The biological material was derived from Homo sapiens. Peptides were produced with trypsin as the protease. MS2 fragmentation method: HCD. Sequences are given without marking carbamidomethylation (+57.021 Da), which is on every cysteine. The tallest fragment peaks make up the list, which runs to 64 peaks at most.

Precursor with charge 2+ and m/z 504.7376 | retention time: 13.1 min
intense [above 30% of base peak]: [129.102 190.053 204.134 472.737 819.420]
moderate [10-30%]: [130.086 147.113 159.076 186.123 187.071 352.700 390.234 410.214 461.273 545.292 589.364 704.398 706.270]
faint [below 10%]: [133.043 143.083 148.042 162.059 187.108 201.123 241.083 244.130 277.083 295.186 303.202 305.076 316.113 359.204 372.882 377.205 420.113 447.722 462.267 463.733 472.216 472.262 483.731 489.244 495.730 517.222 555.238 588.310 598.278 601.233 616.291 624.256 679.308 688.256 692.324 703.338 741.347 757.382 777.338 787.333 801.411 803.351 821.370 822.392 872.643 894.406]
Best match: [Acetyl]-M[Oxidation]DDKASVGK (prob. 0.99)
Modified residues: acetylation on the N-terminus and oxidation on M1
Error: +1.3 ppm
Share of listed intensity explained: 74%
Order taken from the database: none
Matched peaks: y1-H2O (129.102), y1-NH3 (130.086), y1 (147.113), internal AS (159.076), a1 (162.059), y2-H2O (186.123), y2-NH3 (187.108), b1 (190.053), y2 (204.134), b2-CH4SO (241.083), internal DK (244.130), a2 (277.083), y6^2 (295.186), y3 (303.202), y7^2 (352.700), y4 (390.234), y8^2 (410.214), y5 (461.273), parent-CH4SO^2 (472.737), parent-H2O^2 (495.730), b5-CH4SO (555.238), y6 (589.364), b5-H2O (601.233), b6-H2O (688.256), y7 (704.398), b6 (706.270), b7-H2O (787.333), y8-H2O (801.411), y8 (819.420)